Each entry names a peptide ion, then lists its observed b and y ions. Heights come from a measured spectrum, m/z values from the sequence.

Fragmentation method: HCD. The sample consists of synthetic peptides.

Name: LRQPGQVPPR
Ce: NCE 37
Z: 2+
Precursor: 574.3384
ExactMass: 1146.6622
peaks:
  - [175.1190, 0.692, "y1"]
  - [270.1924, 0.293, "b2"]
  - [340.6956, 0.099, "b6^2"]
  - [369.2245, 0.487, "y3"]
  - [680.3839, 0.353, "b6"]
  - [750.4257, 1.000, "y7"]
  - [779.4523, 0.390, "b7"]
  - [878.4843, 0.462, "y8"]

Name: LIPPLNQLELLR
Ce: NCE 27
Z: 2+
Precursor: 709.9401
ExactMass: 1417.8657
peaks:
  - [175.1190, 0.004, "y1"]
  - [227.1754, 0.016, "b2"]
  - [288.2030, 0.001, "y2"]
  - [324.2282, 0.001, "b3"]
  - [401.2871, 0.003, "y3"]
  - [421.2809, 0.001, "b4"]
  - [499.8033, 0.001, "y8^2"]
  - [530.3297, 0.001, "y4"]
  - [534.3650, 0.001, "b5"]
  - [548.3297, 0.017, "y9^2"]
  - [596.8561, 1.000, "y10^2"]
  - [643.4138, 0.002, "y5"]
  - [653.3981, 0.002, "y11^2"]
  - [771.4723, 0.001, "y6"]
  - [776.4665, 0.001, "b7"]
  - [885.5153, 0.003, "y7"]
  - [889.5505, 0.001, "b8"]
  - [998.5993, 0.002, "y8"]
  - [1018.5931, 0.002, "b9"]
  - [1095.6521, 0.014, "y9"]
  - [1192.7048, 0.035, "y10"]

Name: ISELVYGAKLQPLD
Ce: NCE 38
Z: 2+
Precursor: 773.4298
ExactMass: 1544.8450
peaks:
  - [134.0448, 0.009, "y1"]
  - [201.1234, 0.189, "b2"]
  - [247.1288, 0.166, "y2"]
  - [330.1660, 1.000, "b3"]
  - [344.1816, 0.428, "y3"]
  - [443.2500, 0.191, "b4"]
  - [472.2402, 0.059, "y4"]
  - [481.2713, 0.040, "b9^2"]
  - [542.3184, 0.039, "b5"]
  - [705.3818, 0.009, "b6"]
  - [713.4192, 0.055, "y6"]
  - [784.4564, 0.028, "y7"]
  - [833.4404, 0.014, "b8"]
  - [841.4778, 0.073, "y8"]
  - [961.5353, 0.021, "b9"]
  - [1004.5411, 0.086, "y9"]
  - [1074.6194, 0.038, "b10"]
  - [1103.6095, 0.025, "y10"]
  - [1202.6780, 0.040, "b11"]
  - [1216.6936, 0.007, "y11"]

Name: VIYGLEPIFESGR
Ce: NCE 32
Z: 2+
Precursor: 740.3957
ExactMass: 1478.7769
peaks:
  - [175.1190, 0.020, "y1"]
  - [213.1598, 0.264, "b2"]
  - [232.1404, 0.014, "y2"]
  - [319.1725, 0.086, "y3"]
  - [354.6874, 0.003, "y6^2"]
  - [376.2231, 0.019, "b3"]
  - [403.2138, 0.067, "y7^2"]
  - [433.2445, 0.115, "b4"]
  - [448.2150, 0.046, "y4"]
  - [467.7351, 0.003, "y8^2"]
  - [546.3286, 0.020, "b5"]
  - [595.2834, 0.094, "y5"]
  - [634.3195, 0.008, "y11^2"]
  - [675.3712, 0.011, "b6"]
  - [708.3675, 0.037, "y6"]
  - [772.4240, 0.002, "b7"]
  - [805.4203, 1.000, "y7"]
  - [934.4629, 0.295, "y8"]
  - [1047.5470, 0.095, "y9"]
  - [1104.5684, 0.301, "y10"]
  - [1267.6317, 0.369, "y11"]
  - [1380.7158, 0.007, "y12"]

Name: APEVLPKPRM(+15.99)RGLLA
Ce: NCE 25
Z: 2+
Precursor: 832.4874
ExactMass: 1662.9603
peaks:
  - [169.0972, 0.001, "b2"]
  - [298.1397, 0.001, "b3"]
  - [397.2082, 0.003, "b4"]
  - [510.2922, 0.002, "b5"]
  - [529.3456, 0.001, "y5"]
  - [577.8450, 0.001, "y10^2"]
  - [634.3870, 0.001, "y11^2"]
  - [646.3688, 0.002, "b11^2"]
  - [683.9212, 0.007, "y12^2"]
  - [748.4425, 0.002, "y13^2"]
  - [787.9636, 0.003, "b14^2"]
  - [796.9689, 0.005, "y14^2"]
  - [832.4822, 1.000, "y7"]
  - [832.4927, 1.000, "b8"]
  - [988.5938, 0.001, "b9"]
  - [1154.6826, 0.001, "y10"]

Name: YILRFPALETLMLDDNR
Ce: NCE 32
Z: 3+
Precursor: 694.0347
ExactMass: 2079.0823
peaks:
  - [175.1190, 0.579, "y1"]
  - [277.1547, 0.187, "b2"]
  - [289.1619, 0.434, "y2"]
  - [404.1888, 0.160, "y3"]
  - [487.7947, 0.108, "b8^2"]
  - [519.2158, 0.402, "y4"]
  - [552.3160, 0.141, "b9^2"]
  - [602.8398, 0.139, "b10^2"]
  - [632.2998, 0.722, "y5"]
  - [763.3403, 1.000, "y6"]
  - [861.4981, 0.370, "b7"]
  - [876.4244, 0.220, "y7"]
  - [902.4747, 0.191, "y15^2"]
  - [974.5822, 0.191, "b8"]
  - [977.4720, 0.141, "y8"]
  - [1103.6248, 0.259, "b9"]
  - [1106.5146, 0.145, "y9"]
  - [1204.6725, 0.197, "b10"]

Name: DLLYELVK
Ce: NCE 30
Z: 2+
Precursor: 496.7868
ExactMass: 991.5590
peaks:
  - [147.1128, 0.109, "y1"]
  - [229.1183, 0.602, "b2"]
  - [246.1812, 0.112, "y2"]
  - [342.2024, 0.087, "b3"]
  - [359.2653, 0.097, "y3"]
  - [382.7313, 0.058, "y6^2"]
  - [488.3079, 0.132, "y4"]
  - [505.2657, 0.060, "b4"]
  - [651.3712, 0.771, "y5"]
  - [764.4553, 1.000, "y6"]